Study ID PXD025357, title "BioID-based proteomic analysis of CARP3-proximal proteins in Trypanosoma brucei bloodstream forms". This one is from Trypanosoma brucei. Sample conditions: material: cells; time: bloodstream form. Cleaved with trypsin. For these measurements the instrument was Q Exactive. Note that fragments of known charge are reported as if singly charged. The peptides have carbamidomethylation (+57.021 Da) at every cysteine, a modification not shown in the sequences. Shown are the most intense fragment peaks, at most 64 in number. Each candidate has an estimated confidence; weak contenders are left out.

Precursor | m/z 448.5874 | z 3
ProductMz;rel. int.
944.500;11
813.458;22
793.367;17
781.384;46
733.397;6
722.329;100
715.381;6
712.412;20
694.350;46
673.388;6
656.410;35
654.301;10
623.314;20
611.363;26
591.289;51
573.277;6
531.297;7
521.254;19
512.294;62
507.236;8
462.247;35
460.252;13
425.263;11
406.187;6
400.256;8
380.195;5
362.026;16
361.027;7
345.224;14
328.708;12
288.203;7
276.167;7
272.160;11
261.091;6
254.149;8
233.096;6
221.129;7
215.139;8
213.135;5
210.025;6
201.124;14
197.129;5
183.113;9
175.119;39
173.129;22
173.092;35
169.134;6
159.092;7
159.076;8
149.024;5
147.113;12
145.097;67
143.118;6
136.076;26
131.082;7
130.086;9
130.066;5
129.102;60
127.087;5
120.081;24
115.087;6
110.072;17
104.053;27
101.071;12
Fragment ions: {"y1": 175.119, "y2": 288.203, "y3": 425.263, "y3^2": 213.135, "y4": 512.294, "y5": 611.363, "y6": 712.412, "y7": 813.458, "y8": 944.500, "b4": 400.256, "b5": 531.297, "b7": 733.397, "b9^2": 460.252, "b7-H2O": 715.381, "int. SAL-H2O": 254.149, "int. SAL": 272.160, "M immonium": 104.053, "H immonium": 110.072}
Peptide: KSALMTTVSHLR
Probability: 0.99
Modified residues: none | Elemental formula: C57H102N18O17S | Calculated monoisotopic mass: 1342.7391 Da | Cleavages seen: 8 of 11 | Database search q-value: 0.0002 | Residues the ladder does not order: K1-L4